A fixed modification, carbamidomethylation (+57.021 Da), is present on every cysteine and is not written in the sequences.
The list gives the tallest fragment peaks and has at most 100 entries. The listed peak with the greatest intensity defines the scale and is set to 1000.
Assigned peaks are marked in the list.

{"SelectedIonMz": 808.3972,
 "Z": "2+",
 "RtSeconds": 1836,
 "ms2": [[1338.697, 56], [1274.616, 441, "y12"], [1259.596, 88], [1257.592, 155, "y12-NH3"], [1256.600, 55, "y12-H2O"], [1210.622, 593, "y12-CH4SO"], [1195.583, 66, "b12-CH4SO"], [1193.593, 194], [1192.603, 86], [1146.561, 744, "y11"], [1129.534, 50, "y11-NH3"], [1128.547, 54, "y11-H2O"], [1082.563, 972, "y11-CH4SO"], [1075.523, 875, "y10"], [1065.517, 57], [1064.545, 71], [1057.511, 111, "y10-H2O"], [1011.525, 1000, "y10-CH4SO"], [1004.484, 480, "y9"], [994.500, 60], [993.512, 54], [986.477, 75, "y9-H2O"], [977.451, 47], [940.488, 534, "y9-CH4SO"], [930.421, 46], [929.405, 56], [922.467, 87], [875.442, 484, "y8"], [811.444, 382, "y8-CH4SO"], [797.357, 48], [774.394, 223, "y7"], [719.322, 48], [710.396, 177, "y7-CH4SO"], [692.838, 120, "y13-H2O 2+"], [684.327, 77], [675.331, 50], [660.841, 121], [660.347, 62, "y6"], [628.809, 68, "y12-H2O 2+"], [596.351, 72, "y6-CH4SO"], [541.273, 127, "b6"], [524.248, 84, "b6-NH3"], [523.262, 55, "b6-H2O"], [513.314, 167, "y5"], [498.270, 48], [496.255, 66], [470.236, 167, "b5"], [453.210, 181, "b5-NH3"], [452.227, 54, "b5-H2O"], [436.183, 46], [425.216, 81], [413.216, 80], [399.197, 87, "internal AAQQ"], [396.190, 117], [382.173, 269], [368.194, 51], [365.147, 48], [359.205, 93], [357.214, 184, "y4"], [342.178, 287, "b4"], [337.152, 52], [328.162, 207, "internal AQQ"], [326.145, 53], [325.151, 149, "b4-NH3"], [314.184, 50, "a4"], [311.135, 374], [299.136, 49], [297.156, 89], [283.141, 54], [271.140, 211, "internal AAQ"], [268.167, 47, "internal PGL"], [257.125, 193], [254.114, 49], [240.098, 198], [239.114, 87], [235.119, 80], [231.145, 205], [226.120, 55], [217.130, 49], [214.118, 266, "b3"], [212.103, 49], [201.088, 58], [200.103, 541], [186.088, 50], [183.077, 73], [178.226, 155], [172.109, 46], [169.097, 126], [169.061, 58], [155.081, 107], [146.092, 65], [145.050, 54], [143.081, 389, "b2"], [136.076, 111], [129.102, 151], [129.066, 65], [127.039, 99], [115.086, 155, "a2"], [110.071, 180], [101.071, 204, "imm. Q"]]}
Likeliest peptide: AAAQQAAETNM[Oxidation]RPGLA
Confidence: firm
PTMs: oxidation on M11
Chemical formula: C65H110N22O24S
Share of listed intensity explained: 66%
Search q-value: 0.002
From protein: Predicted protein (LOC123397798, F2EL01)
Residues: 136-151
Protein's organism: Hordeum vulgare

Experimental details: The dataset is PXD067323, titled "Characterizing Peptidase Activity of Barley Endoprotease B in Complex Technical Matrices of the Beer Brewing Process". Species in the dataset: Hordeum vulgare subsp. vulgare and Komagataella phaffii. Barley, malt, wort and beer extracts buffer-exchanged (10 kDa), incubated with r-HvEPB or water (42 °C, 24 h), heat-inactivated; <10 kDa peptidome permeate collected, dried; LC-MS/MS on Orbitrap Fusion Lumos. No digest: the peptides were measured without adding a protease. Spectra were recorded on Orbitrap Fusion Lumos using HCD fragmentation.